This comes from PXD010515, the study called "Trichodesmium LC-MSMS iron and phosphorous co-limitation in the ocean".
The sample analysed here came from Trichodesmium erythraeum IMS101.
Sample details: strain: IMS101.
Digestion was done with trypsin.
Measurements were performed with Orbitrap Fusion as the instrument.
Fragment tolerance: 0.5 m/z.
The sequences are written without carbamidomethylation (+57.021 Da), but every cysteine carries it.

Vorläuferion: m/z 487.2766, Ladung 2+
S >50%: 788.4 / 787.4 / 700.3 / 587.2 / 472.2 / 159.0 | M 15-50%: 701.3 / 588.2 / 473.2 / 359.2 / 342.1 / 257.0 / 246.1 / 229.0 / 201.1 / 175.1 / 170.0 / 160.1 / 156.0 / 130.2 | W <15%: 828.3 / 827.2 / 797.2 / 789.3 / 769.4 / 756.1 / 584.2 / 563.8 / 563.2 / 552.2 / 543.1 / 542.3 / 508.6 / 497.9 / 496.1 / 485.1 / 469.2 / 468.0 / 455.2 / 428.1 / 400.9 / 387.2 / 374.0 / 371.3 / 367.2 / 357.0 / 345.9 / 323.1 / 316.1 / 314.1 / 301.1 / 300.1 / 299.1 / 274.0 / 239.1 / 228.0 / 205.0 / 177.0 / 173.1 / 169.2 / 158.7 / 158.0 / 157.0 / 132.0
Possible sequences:
* WSLDLLAR [0.99]
Molecular formula: C45H72N12O12
Calculated mass: 972.5393 Da
Precursor error: -0.6 ppm
Explained intensity: 46%
Cleavages seen: 6 of 7
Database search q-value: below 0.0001
From protein: Protein splicing site (Tery_1543, Q115K1)
Location: 150-157
Organism: Trichodesmium erythraeum
Precursor neutral mass: 972.539 Da
Annotation: y7 (787.4); y4 (472.2); y5 (587.2); y6 (700.3); y7+i (788.4); y2-17 (229.0); y5+i (588.2); y3 or a3 (359.2); y1 (175.1); y4+i (473.2); y2 (246.1); y6+i (701.3); b2 (274.0); y7-18 (769.4); b3 (387.2); y4-17 (455.2)